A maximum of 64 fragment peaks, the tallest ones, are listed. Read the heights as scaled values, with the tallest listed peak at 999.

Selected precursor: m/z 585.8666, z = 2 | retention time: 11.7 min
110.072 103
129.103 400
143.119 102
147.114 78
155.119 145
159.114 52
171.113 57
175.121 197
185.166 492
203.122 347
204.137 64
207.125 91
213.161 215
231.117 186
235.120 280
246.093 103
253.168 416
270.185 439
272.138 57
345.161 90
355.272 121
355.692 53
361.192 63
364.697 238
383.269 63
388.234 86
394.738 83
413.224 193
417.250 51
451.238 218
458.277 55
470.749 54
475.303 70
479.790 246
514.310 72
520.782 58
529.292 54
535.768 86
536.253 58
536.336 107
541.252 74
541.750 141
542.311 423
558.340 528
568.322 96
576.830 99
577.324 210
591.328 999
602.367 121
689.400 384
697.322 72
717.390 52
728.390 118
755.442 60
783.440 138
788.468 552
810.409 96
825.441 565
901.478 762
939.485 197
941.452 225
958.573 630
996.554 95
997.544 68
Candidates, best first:
1) VIGIVSGKGGVGK, 0.99
Mods: none | Chemical formula: C52H95N15O15 | Theoretical neutral mass: 1169.7132 Da | Error: +4.6 ppm | Explained intensity: 33% | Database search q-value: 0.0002 | Order not shown by the fragments: G7-K8, G9-V11
Assignments: 129.10 = y1-H2O; 147.11 = y1; 185.17 = a2; 204.14 = y2; 213.16 = b2; 270.19 = b3; 355.27 = a4; 383.27 = b4; 394.74 = y9 2+; 417.25 = y5; 475.30 = b11-H2O 2+; 479.79 = y11 2+; 536.34 = y12 2+; 602.37 = y7; 689.40 = y8; 788.47 = y9; 958.57 = y11
Probable second peptide in the scan: LRPSLSEVNR [z=2] - 175.12 = y1; 388.23 = y3; 717.39 = y6; 783.44 = b7; 901.48 = y8; 996.55 = b9

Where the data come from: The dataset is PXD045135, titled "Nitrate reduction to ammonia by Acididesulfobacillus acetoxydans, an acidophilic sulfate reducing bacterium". This one is from Acididesulfobacillus acetoxydans. Conditions of this sample: strain: DSM 29876; material: cells; medium: anoxic basal medium with glycerol and yeast extract; time: mid-exponential phase; treatment: sulfate as electron acceptor (20 mM sulfate). For digestion, trypsin was used. The measurements used Orbitrap Exploris 480 as the mass spectrometer and HCD for fragmentation.